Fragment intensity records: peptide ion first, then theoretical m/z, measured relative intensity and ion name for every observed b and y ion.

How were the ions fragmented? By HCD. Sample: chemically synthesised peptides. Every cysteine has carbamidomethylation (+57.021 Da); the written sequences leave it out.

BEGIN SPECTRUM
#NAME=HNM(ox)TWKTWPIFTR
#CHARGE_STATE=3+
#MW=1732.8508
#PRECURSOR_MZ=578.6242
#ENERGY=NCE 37
175.119 [140] (y1)
252.109 [150] (b2)
276.167 [40] (y2)
317.190 [90] (y5(2+))
399.145 [40] (b3)
423.235 [180] (y3)
458.211 [30] (b7(2+))
500.192 [50] (b4)
536.319 [170] (y4)
633.372 [1000] (y5)
686.271 [50] (b5)
814.366 [40] (b6)
819.451 [200] (y6)
920.499 [220] (y7)
1048.594 [60] (y8)
END SPECTRUM

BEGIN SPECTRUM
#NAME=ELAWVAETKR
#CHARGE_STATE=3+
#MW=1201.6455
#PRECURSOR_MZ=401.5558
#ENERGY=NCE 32
175.119 [220] (y1)
202.634 [40] (y3(2+))
243.134 [30] (b2)
267.156 [20] (y4(2+))
302.674 [200] (y5(2+))
303.214 [60] (y2)
314.171 [10] (b3)
352.208 [190] (y6(2+))
404.262 [220] (y3)
445.248 [50] (y7(2+))
480.767 [30] (y8(2+))
533.304 [310] (y4)
604.341 [1000] (y5)
703.410 [560] (y6)
889.489 [20] (y7)
END SPECTRUM

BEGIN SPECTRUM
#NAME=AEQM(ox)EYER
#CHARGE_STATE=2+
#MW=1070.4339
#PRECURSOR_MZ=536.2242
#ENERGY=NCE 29
175.119 [653] (y1)
201.087 [1000] (b2)
304.162 [558] (y2)
329.146 [211] (b3)
436.184 [253] (y6(2+))
467.225 [748] (y3)
596.267 [1000] (y4)
743.303 [811] (y5)
871.361 [842] (y6)
END SPECTRUM

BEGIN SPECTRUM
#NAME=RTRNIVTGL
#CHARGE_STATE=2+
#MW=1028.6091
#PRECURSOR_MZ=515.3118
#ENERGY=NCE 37
132.102 [618] (y1)
189.123 [1000] (y2)
258.156 [36] (b2)
264.654 [873] (b4(2+))
290.171 [782] (y3)
321.196 [473] (b5(2+))
370.730 [473] (b6(2+))
389.239 [55] (y4)
414.257 [109] (b3)
421.254 [273] (b7(2+))
437.261 [164] (y8(2+))
449.764 [527] (b8(2+))
528.300 [55] (b4)
641.384 [127] (b5)
740.453 [73] (b6)
772.468 [91] (y7)
873.515 [236] (y8)
END SPECTRUM

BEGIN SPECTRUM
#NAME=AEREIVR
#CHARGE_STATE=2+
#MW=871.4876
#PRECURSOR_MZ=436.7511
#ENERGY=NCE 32
175.119 [1000] (y1)
201.087 [160] (b2)
243.619 [10] (b4(2+))
274.187 [150] (y2)
336.711 [370] (y5(2+))
357.188 [110] (b3)
387.271 [180] (y3)
401.233 [60] (y6(2+))
486.231 [190] (b4)
516.314 [350] (y4)
599.315 [390] (b5)
698.383 [320] (b6)
END SPECTRUM

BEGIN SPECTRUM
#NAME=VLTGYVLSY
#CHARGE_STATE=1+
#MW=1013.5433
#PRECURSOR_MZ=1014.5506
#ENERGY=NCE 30
182.081 [33] (y1)
213.160 [264] (b2)
269.113 [143] (y2)
314.207 [88] (b3)
371.229 [110] (b4)
382.197 [55] (y3)
534.292 [1000] (b5)
633.361 [406] (b6)
746.445 [99] (b7)
END SPECTRUM

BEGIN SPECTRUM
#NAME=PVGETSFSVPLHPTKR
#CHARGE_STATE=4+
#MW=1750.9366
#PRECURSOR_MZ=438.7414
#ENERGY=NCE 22
175.119 [20] (y1)
197.128 [20] (b2)
251.161 [20] (y4(2+))
283.508 [70] (y7(3+))
316.531 [10] (y8(3+))
319.690 [70] (y5(2+))
383.193 [40] (b4)
394.565 [90] (y10(3+))
424.759 [1000] (y7(2+))
474.293 [150] (y8(2+))
484.240 [50] (b5)
501.314 [110] (y4)
517.809 [620] (y9(2+))
571.272 [170] (b6)
591.343 [230] (y10(2+))
634.859 [20] (y11(2+))
638.373 [30] (y5)
718.341 [30] (b7)
805.373 [40] (b8)
848.510 [50] (y7)
END SPECTRUM

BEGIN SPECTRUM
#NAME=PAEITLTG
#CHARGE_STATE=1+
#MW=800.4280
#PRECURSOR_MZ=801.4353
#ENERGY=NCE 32
169.097 [200] (b2)
177.087 [20] (y2)
298.140 [1000] (b3)
411.224 [300] (b4)
512.271 [200] (b5)
625.356 [70] (b6)
726.403 [30] (b7)
END SPECTRUM

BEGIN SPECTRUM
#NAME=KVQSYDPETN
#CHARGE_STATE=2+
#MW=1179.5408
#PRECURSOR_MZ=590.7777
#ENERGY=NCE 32
133.061 [720] (y1)
234.108 [800] (y2)
356.229 [90] (b3)
460.204 [170] (y4)
575.231 [90] (y5)
606.325 [160] (b5)
721.352 [1000] (b6)
947.447 [620] (b8)
1048.495 [190] (b9)
END SPECTRUM